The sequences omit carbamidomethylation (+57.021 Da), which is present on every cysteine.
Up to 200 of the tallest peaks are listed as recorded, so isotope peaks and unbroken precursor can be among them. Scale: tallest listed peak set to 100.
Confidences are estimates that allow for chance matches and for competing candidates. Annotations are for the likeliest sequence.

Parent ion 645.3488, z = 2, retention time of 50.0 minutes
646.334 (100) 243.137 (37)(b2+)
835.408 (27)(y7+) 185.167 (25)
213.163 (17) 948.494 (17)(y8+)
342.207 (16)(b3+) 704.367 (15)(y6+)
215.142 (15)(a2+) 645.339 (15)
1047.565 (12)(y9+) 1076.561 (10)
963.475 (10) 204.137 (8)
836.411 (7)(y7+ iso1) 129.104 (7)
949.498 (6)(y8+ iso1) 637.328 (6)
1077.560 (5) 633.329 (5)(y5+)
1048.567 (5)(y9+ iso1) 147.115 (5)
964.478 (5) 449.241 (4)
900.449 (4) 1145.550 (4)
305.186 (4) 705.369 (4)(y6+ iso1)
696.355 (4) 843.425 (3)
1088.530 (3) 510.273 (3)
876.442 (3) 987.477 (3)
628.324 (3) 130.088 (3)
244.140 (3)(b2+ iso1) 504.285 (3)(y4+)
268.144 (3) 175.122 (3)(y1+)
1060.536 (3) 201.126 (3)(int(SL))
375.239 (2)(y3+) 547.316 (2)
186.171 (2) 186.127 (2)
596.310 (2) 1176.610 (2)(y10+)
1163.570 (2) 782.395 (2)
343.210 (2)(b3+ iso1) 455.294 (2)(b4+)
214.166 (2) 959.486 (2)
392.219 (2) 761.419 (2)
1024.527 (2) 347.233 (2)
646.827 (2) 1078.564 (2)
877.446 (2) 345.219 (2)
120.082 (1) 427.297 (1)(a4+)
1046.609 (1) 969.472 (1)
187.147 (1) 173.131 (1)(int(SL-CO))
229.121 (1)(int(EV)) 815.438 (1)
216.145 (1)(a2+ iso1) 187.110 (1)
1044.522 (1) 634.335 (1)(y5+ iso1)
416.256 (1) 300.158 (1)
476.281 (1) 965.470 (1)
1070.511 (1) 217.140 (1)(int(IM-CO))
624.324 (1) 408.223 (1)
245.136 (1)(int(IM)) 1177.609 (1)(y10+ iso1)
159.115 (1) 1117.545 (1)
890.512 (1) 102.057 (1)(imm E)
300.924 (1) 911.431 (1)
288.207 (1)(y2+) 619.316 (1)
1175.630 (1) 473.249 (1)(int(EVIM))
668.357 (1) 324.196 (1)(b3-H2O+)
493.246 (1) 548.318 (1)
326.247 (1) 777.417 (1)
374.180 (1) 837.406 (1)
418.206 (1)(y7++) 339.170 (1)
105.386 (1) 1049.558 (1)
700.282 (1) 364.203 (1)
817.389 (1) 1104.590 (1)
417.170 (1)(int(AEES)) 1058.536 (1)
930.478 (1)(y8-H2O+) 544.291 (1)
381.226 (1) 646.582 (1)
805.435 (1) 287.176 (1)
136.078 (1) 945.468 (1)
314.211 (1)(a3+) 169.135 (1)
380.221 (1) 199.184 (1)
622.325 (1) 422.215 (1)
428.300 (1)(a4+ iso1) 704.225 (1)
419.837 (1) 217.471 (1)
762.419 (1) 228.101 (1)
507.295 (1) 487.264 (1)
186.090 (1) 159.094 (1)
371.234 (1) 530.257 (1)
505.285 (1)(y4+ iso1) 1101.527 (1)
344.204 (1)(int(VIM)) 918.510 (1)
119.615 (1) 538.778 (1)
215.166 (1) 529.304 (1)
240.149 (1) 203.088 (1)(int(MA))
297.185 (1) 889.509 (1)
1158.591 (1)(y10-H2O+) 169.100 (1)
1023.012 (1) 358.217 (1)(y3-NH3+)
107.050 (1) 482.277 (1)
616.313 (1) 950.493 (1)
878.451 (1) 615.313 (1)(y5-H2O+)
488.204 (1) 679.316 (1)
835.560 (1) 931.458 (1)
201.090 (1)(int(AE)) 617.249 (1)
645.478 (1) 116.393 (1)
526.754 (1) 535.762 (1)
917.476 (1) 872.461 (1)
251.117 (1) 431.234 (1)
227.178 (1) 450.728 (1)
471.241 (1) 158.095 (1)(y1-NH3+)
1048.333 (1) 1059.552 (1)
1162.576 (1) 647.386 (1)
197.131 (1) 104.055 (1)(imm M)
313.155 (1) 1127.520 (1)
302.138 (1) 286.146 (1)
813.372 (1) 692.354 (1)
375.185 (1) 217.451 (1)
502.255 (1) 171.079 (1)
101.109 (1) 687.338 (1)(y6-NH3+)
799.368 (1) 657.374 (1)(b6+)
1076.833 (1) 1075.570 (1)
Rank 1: LEVIMAEESLR (very strong)
Elemental formula: C55H96N14O19S
Bonds covered: 10 of 10
Protein's organism: Carnobacterium divergens
Neutral mass: 1288.683 Da
Order taken from the database: none
Further peaks fit a co-eluting peptide: LVISDDVAETVK (2+), giving 147.115 y1+, 213.163 b2+, 326.247 b3+, 347.233 y3+, 476.281 y4+, 547.316 y5+, 761.419 y7+, 876.442 y8+, 963.475 y9+, 1076.561 y10+, 1175.630 y11+

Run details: Conditions of this sample: material: bacterial cells; medium: meat simulation medium; time: exponential growth phase. The digest was prepared with trypsin. These are HCD spectra acquired on Q Exactive HF-X.